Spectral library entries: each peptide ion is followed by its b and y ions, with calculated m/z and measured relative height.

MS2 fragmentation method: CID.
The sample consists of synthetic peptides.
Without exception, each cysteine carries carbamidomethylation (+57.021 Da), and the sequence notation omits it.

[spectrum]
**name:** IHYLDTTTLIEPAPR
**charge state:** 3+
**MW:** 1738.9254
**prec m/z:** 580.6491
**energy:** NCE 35
mz	Abund	ion
175.119	2	y1
220.634	6	y4^2
251.150	3	b2
272.172	6	y2
285.156	2	y5^2
341.698	9	y6^2
343.209	3	y3
398.240	5	y7^2
414.214	2	b3
440.262	100	y4
448.764	2	y8^2
473.237	4	b8^2
527.298	2	b4
529.779	13	b9^2
549.811	1	y10^2
569.304	79	y5
586.322	7	b10^2
642.325	22	b5
650.843	96	b11^2
682.388	38	y6
699.369	1	b12^2
734.888	5	b13^2
743.372	1	b6
745.398	1	y13^2
795.472	4	y7
844.420	2	b7
896.520	1	y8
945.468	8	b8
1058.552	13	b9
1171.636	3	b10
1300.678	2	b11

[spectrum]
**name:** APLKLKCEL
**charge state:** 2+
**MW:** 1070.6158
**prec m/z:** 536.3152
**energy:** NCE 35
mz	Abund	ion
169.097	6	b2
261.145	6	y2
262.184	3	b5^2
275.139	1	y4^2
282.181	11	b3
326.231	2	b6^2
331.681	1	y5^2
395.728	3	y6^2
406.247	7	b7^2
410.276	12	b4
421.175	25	y3
452.270	15	y7^2
470.768	100	b8^2
500.797	96	y8^2
523.360	16	b5
549.270	13	y4
651.455	17	b6
662.354	36	y5
790.449	28	y6
811.486	6	b7
903.533	18	y7
940.528	6	b8
1000.586	1	y8

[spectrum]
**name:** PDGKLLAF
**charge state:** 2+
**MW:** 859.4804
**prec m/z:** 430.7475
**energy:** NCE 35
mz	Abund	ion
166.086	95	y1
199.605	7	b4^2
213.087	37	b2
237.123	49	y2
270.108	4	b3
312.689	9	b6^2
348.208	92	b7^2
350.207	6	y3
382.221	1	y7^2
398.203	27	b4
463.292	3	y4
511.287	15	b5
591.386	4	y5
624.372	60	b6
648.408	100	y6
695.409	86	b7
763.435	82	y7

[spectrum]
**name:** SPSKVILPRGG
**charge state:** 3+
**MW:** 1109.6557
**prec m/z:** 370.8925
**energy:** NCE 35
mz	Abund	ion
185.092	3	b2
193.611	12	y4^2
250.147	5	b5^2
289.162	1	y3
306.689	11	b6^2
363.231	22	b7^2
386.215	100	y4
400.219	2	b4
463.793	13	y9^2
499.287	19	b5
512.319	7	y10^2
612.372	18	b6
725.456	3	b7

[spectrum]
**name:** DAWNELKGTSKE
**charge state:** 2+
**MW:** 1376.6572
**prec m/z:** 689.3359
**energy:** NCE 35
mz	Abund	ion
276.155	9	y2
363.187	13	y3
373.151	12	b3
429.211	1	b7^2
446.243	1	y8^2
457.722	1	b8^2
464.235	6	y4
487.194	10	b4
503.264	33	y9^2
508.246	2	b9^2
521.257	58	y5
551.762	1	b10^2
596.304	100	y10^2
615.809	26	b11^2
616.236	54	b5
631.822	63	y11^2
649.352	49	y6
729.320	23	b6
762.436	56	y7
857.415	4	b7
891.478	35	y8
914.437	7	b8
1005.521	65	y9
1015.484	29	b9
1102.516	20	b10
1191.600	6	y10
1230.611	7	b11

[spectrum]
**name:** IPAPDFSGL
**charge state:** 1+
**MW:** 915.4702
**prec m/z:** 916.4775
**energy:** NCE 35
mz	Abund	ion
423.224	4	y4
494.261	10	b5
538.251	1	y5
635.304	100	y6
641.329	12	b6
706.341	27	y7
728.361	14	b7
785.383	20	b8
803.393	85	y8

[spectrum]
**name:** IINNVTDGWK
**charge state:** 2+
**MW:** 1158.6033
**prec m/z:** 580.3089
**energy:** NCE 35
mz	Abund	ion
227.175	14	b2
333.192	3	y2
341.218	5	b3
353.182	2	y6^2
390.214	7	y3
410.203	2	y7^2
455.261	5	b4
467.225	12	y8^2
505.241	27	y4
523.767	10	y9^2
554.330	34	b5
606.288	71	y5
655.377	9	b6
705.357	13	y6
770.404	4	b7
819.400	14	y7
827.426	1	b8
933.442	100	y8
1013.505	8	b9
1046.526	4	y9